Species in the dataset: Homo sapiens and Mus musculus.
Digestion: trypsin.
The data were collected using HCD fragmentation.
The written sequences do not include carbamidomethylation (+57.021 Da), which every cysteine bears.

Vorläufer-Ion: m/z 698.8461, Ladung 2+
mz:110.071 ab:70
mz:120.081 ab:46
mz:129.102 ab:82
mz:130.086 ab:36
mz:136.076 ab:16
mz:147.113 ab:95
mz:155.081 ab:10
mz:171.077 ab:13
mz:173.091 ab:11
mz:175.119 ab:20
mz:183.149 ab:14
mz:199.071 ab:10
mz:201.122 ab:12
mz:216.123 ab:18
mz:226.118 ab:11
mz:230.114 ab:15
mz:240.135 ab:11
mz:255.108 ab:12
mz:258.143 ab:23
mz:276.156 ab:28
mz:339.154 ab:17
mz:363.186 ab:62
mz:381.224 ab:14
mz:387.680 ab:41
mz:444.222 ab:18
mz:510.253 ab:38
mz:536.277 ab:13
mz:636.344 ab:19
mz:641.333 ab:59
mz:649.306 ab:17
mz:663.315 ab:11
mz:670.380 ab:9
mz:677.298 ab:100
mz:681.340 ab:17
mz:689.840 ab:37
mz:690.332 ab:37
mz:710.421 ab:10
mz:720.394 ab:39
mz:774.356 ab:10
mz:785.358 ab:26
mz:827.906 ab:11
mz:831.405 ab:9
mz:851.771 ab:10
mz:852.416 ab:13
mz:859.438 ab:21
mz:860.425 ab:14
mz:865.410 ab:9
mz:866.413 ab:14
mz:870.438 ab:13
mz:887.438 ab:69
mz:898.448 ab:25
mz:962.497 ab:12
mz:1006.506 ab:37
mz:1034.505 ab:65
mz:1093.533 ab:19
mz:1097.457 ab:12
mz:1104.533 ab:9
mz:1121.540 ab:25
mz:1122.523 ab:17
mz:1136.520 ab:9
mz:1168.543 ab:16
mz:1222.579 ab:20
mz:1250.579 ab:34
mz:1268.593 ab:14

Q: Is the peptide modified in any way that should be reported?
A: No, none.

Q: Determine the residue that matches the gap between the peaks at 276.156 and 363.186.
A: The residue matching the gap of 87.030 is serine (S), residue mass 87.032.

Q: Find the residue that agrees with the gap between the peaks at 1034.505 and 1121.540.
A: Here the gap is 87.035, a match for serine (S) with its residue mass of 87.032.

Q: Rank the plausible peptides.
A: DRYGGQPLFSEK
Confidence in the match: high

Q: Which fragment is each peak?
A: 147.113 [y1], 276.156 [y2], 363.186 [y3], 510.253 [y4], 720.394 [y6], 962.497 [y9], 641.333 [y11++], 677.298 [b6], 339.154 [b6++], 774.356 [b7], 387.680 [b7++], 887.438 [b8], 444.222 [b8++], 1034.505 [b9], 1121.540 [b10], 1250.579 [b11], 129.102 [y1-H2O], 130.086 [y1-NH3], 258.143 [y2-H2O], 255.108 [b2-NH3], 649.306 [a6], 859.438 [a8], 1006.506 [a9], 1222.579 [a11], 689.840 [p-H2O++], 690.332 [p-NH3++], 226.118 [QP internal], 120.081 [immonium F], 136.076 [immonium Y]